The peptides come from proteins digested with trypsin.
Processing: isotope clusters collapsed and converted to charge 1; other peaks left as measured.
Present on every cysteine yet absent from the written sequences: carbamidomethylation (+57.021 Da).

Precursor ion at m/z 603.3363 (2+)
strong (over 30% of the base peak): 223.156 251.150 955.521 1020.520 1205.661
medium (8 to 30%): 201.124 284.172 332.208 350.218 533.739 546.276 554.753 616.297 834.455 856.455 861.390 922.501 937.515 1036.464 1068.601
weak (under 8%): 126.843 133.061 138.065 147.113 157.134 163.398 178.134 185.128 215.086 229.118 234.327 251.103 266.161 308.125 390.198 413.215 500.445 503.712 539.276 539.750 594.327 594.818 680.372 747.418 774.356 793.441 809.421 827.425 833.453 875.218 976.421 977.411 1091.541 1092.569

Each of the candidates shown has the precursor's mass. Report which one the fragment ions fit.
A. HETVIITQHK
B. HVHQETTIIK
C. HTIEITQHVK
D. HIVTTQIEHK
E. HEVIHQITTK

Best fit: D
Counting the matched b and y ions gives 4 for A, 2 for B, 3 for C, 10 for D and 2 for E.

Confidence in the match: 99%
Interpreted peaks: [(147.113, "y1"), (201.124, "internal-VT"), (223.156, "a2"), (251.150, "b2"), (266.161, "y2-H2O"), (284.172, "y2"), (332.208, "b3-H2O"), (350.218, "b3"), (413.215, "y3"), (594.327, "prec-H2O++"), (594.818, "prec-NH3++"), (680.372, "b6"), (856.455, "y7"), (922.501, "b8"), (937.515, "y8-H2O"), (955.521, "y8"), (1068.601, "y9"), (1205.661, "prec")]